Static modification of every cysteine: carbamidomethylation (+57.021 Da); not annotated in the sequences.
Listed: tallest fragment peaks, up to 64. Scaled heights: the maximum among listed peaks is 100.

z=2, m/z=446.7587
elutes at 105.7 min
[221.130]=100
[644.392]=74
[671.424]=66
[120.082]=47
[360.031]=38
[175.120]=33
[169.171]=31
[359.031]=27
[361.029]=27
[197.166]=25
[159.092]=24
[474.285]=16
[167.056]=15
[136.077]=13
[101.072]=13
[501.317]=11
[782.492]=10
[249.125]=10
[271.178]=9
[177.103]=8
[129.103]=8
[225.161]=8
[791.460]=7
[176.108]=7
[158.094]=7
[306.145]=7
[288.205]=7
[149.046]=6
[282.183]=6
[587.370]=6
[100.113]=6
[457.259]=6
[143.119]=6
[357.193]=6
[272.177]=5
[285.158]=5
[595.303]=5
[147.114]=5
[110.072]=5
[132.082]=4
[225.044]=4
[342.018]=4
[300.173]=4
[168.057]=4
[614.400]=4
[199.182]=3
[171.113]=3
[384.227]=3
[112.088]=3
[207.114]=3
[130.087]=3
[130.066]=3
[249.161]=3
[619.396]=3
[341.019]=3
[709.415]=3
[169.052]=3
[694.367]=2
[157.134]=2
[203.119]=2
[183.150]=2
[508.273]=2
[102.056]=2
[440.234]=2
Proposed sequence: TFGIWLR, 0.99
PTMs: none | Calculated mass: 891.4967 Da | Mass error: +6.9 ppm | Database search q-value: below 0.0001 | Order not fixed by the main ion series: none
Interpreted peaks: [(175.120, "y1"), (288.205, "y2"), (474.285, "y3"), (587.370, "y4"), (644.392, "y5"), (791.460, "y6"), (249.125, "b2"), (306.145, "b3"), (158.094, "y1-17"), (271.178, "y2-17"), (457.259, "y3-17"), (221.130, "a2"), (143.119, "GI-28 internal"), (171.113, "GI internal"), (272.177, "IW-28 internal"), (300.173, "IW internal"), (357.193, "GIW internal"), (112.088, "Imm-R-17"), (120.082, "Imm-F"), (159.092, "Imm-W")]

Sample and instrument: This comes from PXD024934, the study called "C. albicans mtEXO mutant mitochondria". Sampled organism(s): Candida albicans. The sample: material: isolated mitochondria; extract: FASP trypsin digest. The sample was digested using trypsin. Peptides were fragmented with HCD and the spectra were recorded on LTQ Orbitrap Elite.